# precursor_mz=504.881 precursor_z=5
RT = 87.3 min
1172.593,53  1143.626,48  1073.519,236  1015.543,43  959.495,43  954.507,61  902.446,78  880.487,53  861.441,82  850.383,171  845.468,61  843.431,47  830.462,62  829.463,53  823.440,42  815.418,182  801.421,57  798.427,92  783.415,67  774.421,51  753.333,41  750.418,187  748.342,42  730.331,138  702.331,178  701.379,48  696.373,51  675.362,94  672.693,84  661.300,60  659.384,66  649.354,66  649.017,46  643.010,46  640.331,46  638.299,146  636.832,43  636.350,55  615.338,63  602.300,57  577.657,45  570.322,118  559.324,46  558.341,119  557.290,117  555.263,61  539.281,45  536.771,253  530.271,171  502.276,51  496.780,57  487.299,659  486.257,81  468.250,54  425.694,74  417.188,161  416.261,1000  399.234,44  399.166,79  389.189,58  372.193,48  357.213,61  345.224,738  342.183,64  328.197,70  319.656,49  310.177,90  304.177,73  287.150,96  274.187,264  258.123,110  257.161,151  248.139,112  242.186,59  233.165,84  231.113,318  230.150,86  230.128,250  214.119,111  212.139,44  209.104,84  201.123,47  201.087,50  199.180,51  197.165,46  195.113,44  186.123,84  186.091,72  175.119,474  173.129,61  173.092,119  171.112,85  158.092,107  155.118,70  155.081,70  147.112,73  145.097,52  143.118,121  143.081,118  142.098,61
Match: QFLFRPWDVTKLKSDTAAAAVR
How sure: 90%
Chemical formula: C116H182N32O31 | Calculated monoisotopic mass: 2519.3649 Da | Share of listed intensity explained: 53% | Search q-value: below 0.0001 | Source protein: Ubiquitin-like modifier-activating enzyme 1 (UBA1, A0A9L0SGW6) | Position in protein: 476-497 | Protein's organism: Equus caballus
Peak identities: y1 (175.119), y2 (274.187), y3 (345.224), y4 (416.261), y5 (487.299), y6 (558.341), y7 (659.384), y9 (861.441), y1-NH3 (158.092), y2-NH3 (257.161), y3-NH3 (328.197), y4-NH3 (399.234), y9-H2O (843.431), b2-H2O (258.123), b3-NH3 (372.193), b5-NH3 (675.362), b8-NH3 (1073.519), b8-H2O++ (536.771), b9-NH3 (1172.593), b10-H2O++ (636.832), a2 (248.139), int AA (143.081), int AV-CO (143.118), int TA-CO (145.097), int TA-H2O (155.081), int AV (171.112), int TA (173.092), int VT-CO (173.129), int VT (201.123), int TK-H2O (212.139), int AAA (214.119), int TK (230.150), int KL (242.186), int FR (304.177), int PWD (399.166), int RPWD (555.263)

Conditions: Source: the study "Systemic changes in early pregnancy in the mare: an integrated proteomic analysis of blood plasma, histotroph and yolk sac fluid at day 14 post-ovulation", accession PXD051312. The biological source of the sample is Equus caballus. Enzymatic digestion was performed using trypsin. How were the ions fragmented? By HCD.